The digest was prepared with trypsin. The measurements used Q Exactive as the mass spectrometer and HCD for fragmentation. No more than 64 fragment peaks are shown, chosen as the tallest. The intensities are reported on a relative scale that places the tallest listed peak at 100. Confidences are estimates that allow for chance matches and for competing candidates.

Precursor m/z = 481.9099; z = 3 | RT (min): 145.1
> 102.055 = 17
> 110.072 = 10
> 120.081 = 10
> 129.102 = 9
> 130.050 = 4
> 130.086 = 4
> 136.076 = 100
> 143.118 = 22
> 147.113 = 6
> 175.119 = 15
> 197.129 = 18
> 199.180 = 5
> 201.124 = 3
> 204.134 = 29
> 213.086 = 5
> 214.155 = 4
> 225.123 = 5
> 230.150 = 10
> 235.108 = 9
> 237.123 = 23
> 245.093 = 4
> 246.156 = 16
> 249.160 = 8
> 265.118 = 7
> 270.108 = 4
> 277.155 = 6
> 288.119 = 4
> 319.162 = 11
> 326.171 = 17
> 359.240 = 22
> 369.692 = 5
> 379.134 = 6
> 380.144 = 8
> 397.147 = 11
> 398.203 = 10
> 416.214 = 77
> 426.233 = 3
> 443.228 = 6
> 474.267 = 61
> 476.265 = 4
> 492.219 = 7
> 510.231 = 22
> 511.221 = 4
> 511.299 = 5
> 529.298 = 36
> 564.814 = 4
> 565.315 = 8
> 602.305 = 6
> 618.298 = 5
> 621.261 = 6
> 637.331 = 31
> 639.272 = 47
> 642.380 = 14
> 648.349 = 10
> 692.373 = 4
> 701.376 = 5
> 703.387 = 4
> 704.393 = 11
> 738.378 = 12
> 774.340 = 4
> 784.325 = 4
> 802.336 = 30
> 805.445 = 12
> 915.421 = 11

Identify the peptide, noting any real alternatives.
1. HN(+0.98)GSLEYLLPDGK, probability 95%

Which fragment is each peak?
147.113 y1+, 204.134 y2+, 319.162 y3+, 416.214 y4+, 529.298 y5+, 642.380 y6+, 805.445 y7+, 397.147 b4+, 510.231 b5+, 639.272 b6+, 802.336 b7+, 915.421 b8+, 129.102 y1-H2O+, 130.086 y1-NH3+, 398.203 y4-H2O+, 379.134 b4-H2O+, 492.219 b5-H2O+, 621.261 b6-H2O+, 784.325 b7-H2O+, 774.340 a7+, 201.124 internal SL, 213.086 internal PD, 249.160 internal YL-CO, 270.108 internal PDG, 277.155 internal YL, 326.171 internal LPD, 102.055 immonium E, 110.072 immonium H, 136.076 immonium Y

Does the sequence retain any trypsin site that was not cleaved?
Zero missed sites.

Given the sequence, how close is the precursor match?
A theoretical m/z of 481.9087 puts the error at +2.6 ppm.

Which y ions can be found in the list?
y1, y2, y3, y4, y5, y6 and y7.